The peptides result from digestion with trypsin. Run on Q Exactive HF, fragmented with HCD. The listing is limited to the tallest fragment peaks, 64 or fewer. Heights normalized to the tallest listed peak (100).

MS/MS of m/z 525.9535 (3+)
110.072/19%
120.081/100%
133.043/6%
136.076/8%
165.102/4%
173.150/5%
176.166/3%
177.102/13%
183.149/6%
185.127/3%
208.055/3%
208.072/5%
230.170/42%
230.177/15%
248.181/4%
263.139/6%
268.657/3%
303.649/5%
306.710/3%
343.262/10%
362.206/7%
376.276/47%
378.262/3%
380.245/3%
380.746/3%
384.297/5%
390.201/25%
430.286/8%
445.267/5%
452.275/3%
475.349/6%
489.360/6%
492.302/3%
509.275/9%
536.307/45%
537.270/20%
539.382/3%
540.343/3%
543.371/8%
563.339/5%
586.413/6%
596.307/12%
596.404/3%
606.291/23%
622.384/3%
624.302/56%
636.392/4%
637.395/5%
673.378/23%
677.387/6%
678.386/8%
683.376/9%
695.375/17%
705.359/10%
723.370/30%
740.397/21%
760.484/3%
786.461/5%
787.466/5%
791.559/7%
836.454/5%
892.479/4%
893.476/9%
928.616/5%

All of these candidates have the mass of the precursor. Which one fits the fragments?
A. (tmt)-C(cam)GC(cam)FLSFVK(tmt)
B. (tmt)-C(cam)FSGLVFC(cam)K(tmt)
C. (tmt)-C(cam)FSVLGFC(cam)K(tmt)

(tmt)-C(cam)FSVLGFC(cam)K(tmt), listed as C. Series b and y, matched ions: 3 for A, 8 for B and 11 for C.

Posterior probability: 0.99
Peak labels: imm F at 120.081; b3 at 624.302; y1 at 376.276; y2 at 536.307; tag ion at 230.170; b4 at 723.370; b1 at 390.201; b3-18 at 606.291; y4 at 740.397; b2 at 537.270; a4 at 695.375; a3 at 596.307; b4-18 at 705.359; b6 at 893.476; y3 at 683.376; a2 at 509.275; a1 at 362.206; imm C(cam) at 133.043; b5 at 836.454; y2^2 at 268.657